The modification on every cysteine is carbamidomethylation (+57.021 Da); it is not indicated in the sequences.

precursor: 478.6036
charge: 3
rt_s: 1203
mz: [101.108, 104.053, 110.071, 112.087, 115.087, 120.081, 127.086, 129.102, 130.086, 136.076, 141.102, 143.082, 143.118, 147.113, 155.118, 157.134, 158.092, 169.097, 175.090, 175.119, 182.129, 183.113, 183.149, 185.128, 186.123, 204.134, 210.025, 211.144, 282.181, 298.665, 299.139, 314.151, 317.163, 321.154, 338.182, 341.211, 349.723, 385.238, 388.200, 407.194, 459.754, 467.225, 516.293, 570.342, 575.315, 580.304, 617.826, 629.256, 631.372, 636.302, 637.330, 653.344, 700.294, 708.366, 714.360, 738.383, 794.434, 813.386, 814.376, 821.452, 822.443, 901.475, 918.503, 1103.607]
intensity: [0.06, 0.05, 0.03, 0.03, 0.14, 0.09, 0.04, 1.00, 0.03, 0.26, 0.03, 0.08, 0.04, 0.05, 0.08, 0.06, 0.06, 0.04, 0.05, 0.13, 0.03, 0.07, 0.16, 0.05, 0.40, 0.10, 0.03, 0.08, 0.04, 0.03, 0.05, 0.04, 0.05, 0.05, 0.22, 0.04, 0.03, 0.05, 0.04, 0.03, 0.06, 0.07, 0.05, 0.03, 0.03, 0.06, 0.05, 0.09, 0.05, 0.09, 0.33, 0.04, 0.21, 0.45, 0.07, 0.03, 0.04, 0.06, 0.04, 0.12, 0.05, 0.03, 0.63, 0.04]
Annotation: 175.119 = y1 +R, 338.182 = y2 +Y, 467.225 = y3 +E, 580.304 = y4 +L, 637.330 = y5 +G, 708.366 = y6 +A, 821.452 = y7 +L, 918.503 = y8 +P, 459.754 = y8(2+), 1103.607 = y10 +GK, 617.826 = y11(2+) +M, 653.344 = y12(2+) +A, 388.200 = b4, 516.293 = b5 +K, 158.092 = y1-17, 321.154 = y2-17, 901.475 = y8-17, 182.129 = b2-18, 183.113 = b2-17, 314.151 = b3-17, 298.665 = b6-17(2+), 101.108 = a1, 157.134 = LA-28 internal, 183.149 = PL-28 internal, 185.128 = LA internal, 186.123 = GK internal, 211.144 = PL internal, 282.181 = PLA internal, 317.163 = MGK internal, 104.053 = imm(M), 112.087 = imm(R-17), 136.076 = imm(Y)
Best candidate: KAMGKPLAGLEYR
P(correct): 99%
Also possible: -
Modifications: none | Theoretical neutral mass: 1432.7861 Da | Matched intensity: 58% | Bonds covered: 12 of 12 | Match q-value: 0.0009 | Protein's organism: Pseudoramibacter alactolyticus | Measured neutral mass: 1432.789 Da | Stretches of unproven order: none

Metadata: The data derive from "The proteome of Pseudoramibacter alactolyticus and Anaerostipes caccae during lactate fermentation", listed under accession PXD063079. Species listed for the study: Anaerostipes caccae and Pseudoramibacter alactolyticus. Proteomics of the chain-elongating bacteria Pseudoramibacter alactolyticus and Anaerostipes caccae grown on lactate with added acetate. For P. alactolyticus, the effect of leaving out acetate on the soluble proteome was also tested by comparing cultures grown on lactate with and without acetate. Sample conditions: material: cells; time: mid-exponential phase. Proteins were proteolysed with trypsin. Which instrument and fragmentation? Q Exactive and HCD.